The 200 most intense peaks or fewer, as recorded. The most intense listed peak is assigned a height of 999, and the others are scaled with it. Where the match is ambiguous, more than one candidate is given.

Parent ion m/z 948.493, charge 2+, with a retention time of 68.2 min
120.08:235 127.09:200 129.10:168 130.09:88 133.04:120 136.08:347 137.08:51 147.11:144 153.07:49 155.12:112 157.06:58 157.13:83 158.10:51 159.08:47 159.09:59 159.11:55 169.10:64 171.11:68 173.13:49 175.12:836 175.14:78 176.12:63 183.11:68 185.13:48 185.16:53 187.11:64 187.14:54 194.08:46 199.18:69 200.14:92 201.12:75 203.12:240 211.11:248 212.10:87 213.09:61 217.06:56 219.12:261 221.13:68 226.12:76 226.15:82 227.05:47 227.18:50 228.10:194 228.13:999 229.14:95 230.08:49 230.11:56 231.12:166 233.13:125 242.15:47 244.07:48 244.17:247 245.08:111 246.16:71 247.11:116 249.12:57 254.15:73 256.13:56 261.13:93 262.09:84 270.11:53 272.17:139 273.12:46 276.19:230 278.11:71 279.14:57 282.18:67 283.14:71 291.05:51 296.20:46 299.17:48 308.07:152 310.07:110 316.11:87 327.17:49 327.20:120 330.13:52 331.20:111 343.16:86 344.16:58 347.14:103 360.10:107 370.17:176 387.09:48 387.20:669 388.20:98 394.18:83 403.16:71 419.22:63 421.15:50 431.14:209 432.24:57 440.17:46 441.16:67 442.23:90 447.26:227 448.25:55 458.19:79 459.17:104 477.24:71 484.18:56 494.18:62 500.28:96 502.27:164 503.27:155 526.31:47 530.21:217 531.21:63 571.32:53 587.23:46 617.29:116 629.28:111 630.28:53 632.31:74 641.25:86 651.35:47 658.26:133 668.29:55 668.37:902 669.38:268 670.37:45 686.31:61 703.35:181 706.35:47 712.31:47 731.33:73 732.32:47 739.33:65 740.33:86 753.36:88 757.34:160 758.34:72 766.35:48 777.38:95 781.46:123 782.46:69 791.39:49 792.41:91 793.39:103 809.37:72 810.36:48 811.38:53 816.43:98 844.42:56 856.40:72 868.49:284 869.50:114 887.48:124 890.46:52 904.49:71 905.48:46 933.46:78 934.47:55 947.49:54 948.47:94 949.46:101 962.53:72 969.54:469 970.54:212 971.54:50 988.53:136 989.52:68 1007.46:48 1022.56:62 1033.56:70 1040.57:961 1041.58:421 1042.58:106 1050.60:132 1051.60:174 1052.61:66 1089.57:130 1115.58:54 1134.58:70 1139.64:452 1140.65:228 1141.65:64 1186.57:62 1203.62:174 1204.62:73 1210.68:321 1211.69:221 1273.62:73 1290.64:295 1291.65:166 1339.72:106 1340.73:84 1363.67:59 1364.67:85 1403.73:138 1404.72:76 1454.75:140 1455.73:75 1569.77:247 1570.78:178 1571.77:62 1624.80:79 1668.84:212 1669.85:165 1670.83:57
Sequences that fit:
- VQVDDEAVATSLPALPDR - 0.99
Mods: none
Chemical formula: C81H134N22O30
Calculated mass: 1894.9636 Da
Cleavages seen: 15 of 17
From protein: NADPH dependent diflavin oxidoreductase 1 (PTSG_07406, F2UIL7)
Protein's organism: Salpingoeca rosetta
Marked peaks: internal AL-CO at 157.13, internal PA at 169.10, internal AV at 171.11, internal SL-CO at 173.13, y1 at 175.12, y1 13C at 176.12, internal SL-H2O at 183.11, internal AL at 185.13, a2 at 200.14, internal SL at 201.12, b2-NH3 at 211.11, internal PD at 213.09, b2 at 228.13, b2 13C at 229.14, internal AVA at 242.15, internal DE at 245.08, y2-NH3 at 273.12, internal LPA at 282.18, internal DEA at 316.11, b3 at 327.20, internal VDD at 330.13, internal QVD at 343.16, internal DDE at 360.10, y3-NH3 at 370.17, y3 at 387.20, y3 13C at 388.20, b4 at 442.23, internal QVDD at 458.19, internal VDDE at 459.17, y4 at 500.28, y5 at 571.32, y6-NH3 at 651.35, b6-H2O at 668.29, y6 at 668.37, y6 13C at 669.38, y6 13C2 at 670.37, b6 at 686.31, b7-H2O at 739.33, b7 at 757.34, b7 13C at 758.34, y7 at 781.46, y7 13C at 782.46, b8 at 856.40, y8 at 868.49, y8 13C at 869.50, y9 at 969.54, y9 13C at 970.54, y10-H2O at 1022.56, y10 at 1040.57, y10 13C at 1041.58, y10 13C2 at 1042.58, y11 at 1139.64, y11 13C at 1140.65, y11 13C2 at 1141.65, y12 at 1210.68, y12 13C at 1211.69, y13 at 1339.72, y13 13C at 1340.73, y14 at 1454.75, y15 at 1569.77, y15 13C at 1570.78, y16 at 1668.84, y16 13C at 1669.85

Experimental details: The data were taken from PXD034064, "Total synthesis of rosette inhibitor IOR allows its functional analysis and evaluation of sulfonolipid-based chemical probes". The proteins were cleaved with trypsin.